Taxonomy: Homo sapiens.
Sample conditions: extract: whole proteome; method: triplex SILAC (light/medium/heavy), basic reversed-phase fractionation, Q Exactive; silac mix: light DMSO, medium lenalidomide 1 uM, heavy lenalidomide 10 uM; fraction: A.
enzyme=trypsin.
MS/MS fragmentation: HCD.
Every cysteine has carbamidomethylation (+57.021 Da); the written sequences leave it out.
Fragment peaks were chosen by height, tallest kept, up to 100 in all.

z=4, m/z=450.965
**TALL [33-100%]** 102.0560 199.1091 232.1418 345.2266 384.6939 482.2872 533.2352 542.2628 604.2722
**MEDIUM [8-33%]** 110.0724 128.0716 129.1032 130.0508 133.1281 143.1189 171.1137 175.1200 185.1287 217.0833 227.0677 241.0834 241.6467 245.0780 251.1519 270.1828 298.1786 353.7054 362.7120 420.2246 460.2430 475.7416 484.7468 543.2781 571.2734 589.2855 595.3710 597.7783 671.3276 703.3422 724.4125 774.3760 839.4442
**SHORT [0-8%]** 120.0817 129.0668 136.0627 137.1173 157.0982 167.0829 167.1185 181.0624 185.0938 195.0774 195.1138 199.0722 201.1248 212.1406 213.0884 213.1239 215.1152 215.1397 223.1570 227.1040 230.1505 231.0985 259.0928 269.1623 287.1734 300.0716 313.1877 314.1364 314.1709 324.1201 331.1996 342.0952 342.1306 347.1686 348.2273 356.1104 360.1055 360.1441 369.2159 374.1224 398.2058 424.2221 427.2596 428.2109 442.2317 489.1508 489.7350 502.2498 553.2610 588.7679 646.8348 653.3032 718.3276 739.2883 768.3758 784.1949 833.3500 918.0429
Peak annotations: 175.1200 is y(1) +R; 232.1418 is y(2) +G; 345.2266 is y(3) +I; 482.2872 is y(4) +H; 241.6467 is y(4)^2; 595.3710 is y(5) +L; 724.4125 is y(6) +E; 362.7120 is y(6)^2; 839.4442 is y(7) +D; 420.2246 is y(7)^2; 484.7468 is y(8)^2 +E; 542.2628 is y(9)^2 +D; 230.1505 is b(2) +KT; 331.1996 is b(3) +T; 460.2430 is b(4) +E; 589.2855 is b(5) +E; 718.3276 is b(6) +E; 833.3500 is b(7) +D; 215.1152 is y(2)-NH3; 353.7054 is y(6)-H2O^2; 475.7416 is y(8)-H2O^2; 597.7783 is y(10)-H2O^2; 212.1406 is b(2)-H2O; 213.1239 is b(2)-NH3; 313.1877 is b(3)-H2O; 314.1709 is b(3)-NH3; 157.0982 is b(3)-H2O^2; 442.2317 is b(4)-H2O; 571.2734 is b(5)-H2O; 342.0952 is DED-H2O internal; 342.1306 is TEE-H2O internal; 356.1104 is EED-H2O internal; 360.1055 is DED internal; 360.1441 is TEE internal; 374.1224 is EED internal; 489.1508 is EDED internal; 102.0560 is imm. E; 110.0724 is imm. H
Top candidate: KTTEEEDEDELHIGR, probability 0.99
PTMs: none; Molecular formula: C73H117N21O32; Calculated mass: 1799.8174 Da; Matched intensity: 45%; Taxon: Homo sapiens; Measured neutral mass: 1799.831 Da; Order taken from the database: K1-T2